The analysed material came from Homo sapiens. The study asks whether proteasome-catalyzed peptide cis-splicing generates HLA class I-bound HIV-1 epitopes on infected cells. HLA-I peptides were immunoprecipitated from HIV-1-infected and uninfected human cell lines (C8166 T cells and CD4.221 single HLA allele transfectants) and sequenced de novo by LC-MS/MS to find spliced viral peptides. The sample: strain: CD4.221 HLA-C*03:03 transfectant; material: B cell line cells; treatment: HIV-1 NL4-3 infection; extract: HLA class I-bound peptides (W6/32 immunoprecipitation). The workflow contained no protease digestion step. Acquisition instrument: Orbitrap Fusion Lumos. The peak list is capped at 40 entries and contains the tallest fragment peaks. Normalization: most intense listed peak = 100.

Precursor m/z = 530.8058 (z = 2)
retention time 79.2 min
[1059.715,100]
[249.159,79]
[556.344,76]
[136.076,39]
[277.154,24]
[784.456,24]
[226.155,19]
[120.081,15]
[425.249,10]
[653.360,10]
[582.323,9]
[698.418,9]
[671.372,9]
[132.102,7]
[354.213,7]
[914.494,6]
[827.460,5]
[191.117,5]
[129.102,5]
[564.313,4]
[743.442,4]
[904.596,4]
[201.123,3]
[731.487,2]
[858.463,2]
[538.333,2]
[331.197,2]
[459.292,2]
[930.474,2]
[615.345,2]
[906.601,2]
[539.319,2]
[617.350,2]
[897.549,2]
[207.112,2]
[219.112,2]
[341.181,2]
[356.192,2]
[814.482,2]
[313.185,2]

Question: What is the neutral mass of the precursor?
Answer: M = (m/z − 1.00728) × 2 = 1059.597 Da.

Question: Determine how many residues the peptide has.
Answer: Its length is 9 residues.

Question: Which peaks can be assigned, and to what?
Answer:
132.10	y1
331.20	y3
459.29	y4
556.34	y5
671.37	y6
784.46	y7
277.15	b2
858.46	b7
313.19	y3-H2O
539.32	y5-NH3
653.36	y6-H2O
249.16	a2
226.16	internal PK
341.18	internal DPK
354.21	internal PKQ
425.25	internal PKQA
136.08	Y immonium

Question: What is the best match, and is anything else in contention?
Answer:
1) YILDPKQAL (prob. 99%)